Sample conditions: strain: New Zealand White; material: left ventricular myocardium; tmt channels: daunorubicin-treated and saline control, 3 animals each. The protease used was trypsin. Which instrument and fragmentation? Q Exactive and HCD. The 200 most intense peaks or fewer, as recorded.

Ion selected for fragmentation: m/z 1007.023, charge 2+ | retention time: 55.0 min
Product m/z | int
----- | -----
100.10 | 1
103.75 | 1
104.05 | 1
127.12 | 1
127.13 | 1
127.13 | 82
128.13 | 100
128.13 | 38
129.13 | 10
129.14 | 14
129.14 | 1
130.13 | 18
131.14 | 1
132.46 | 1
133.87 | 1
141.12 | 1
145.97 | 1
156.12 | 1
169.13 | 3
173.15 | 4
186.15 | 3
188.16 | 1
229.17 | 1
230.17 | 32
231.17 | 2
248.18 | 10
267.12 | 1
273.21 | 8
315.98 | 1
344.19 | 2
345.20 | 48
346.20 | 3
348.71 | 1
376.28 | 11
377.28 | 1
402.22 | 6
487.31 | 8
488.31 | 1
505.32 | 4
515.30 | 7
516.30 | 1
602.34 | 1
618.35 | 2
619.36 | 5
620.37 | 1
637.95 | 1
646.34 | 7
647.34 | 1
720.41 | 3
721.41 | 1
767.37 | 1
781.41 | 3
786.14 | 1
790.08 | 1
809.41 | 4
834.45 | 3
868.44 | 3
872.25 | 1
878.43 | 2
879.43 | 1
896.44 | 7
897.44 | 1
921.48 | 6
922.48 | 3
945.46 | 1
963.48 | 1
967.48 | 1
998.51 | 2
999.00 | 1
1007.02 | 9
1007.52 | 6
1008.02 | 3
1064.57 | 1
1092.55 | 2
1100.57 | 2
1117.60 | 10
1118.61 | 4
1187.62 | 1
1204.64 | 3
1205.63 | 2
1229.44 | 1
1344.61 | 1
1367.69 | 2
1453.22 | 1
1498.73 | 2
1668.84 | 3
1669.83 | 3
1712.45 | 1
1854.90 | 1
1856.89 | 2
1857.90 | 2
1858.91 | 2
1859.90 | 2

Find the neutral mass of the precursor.
Result 2012.031 Da; calc: (m/z − 1.00728) × 2.

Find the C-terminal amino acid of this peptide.
K, that is, lysine.

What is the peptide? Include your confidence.
(tmt)-N(deam)GIMYSPVSNTNEK(tmt) (0.99)

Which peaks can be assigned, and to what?
M immonium (104.05) | tag reporter (127.12) | tag reporter (127.13) | tag reporter (127.13) | tag reporter (128.13) | tag reporter (128.13) | tag reporter (129.13) | tag reporter (129.14) | tag reporter (129.14) | tag reporter (130.13) | tag reporter (131.14) | whole tag (230.17) | whole tag 13C (231.17) | b1 (345.20) | b1 13C (346.20) | y1 (376.28) | y1 13C (377.28) | b2 (402.22) | a3 (487.31) | a3 13C (488.31) | y2 (505.32) | b3 (515.30) | b3 13C (516.30) | y3-NH3 (602.34) | a4 (618.35) | y3 (619.36) | y3 13C (620.37) | b4 (646.34) | b4 13C (647.34) | y4 (720.41) | y4 13C (721.41) | a5 (781.41) | b5 (809.41) | y5 (834.45) | a6 (868.44) | b6-H2O (878.43) | b6-H2O 13C (879.43) | b6 (896.44) | b6 13C (897.44) | y6 (921.48) | y6 13C (922.48) | p-NH3^2 (998.51) | p^2 (1007.02) | p^2 13C (1007.52) | p^2 13C2 (1008.02) | a8 (1064.57) | b8 (1092.55) | y8-NH3 (1100.57) | y8 (1117.60) | y8 13C (1118.61) | y9 (1204.64) | y9 13C (1205.63) | y10 (1367.69) | y11 (1498.73) | y13 (1668.84) | y13 13C (1669.83)

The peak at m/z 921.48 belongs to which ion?
The ion y6 gives the peak at m/z 921.48; it corresponds to the last 6 residues (SNTNEK), charge 1+.

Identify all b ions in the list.
b1, b2, b3, b4, b5, b6 and b8.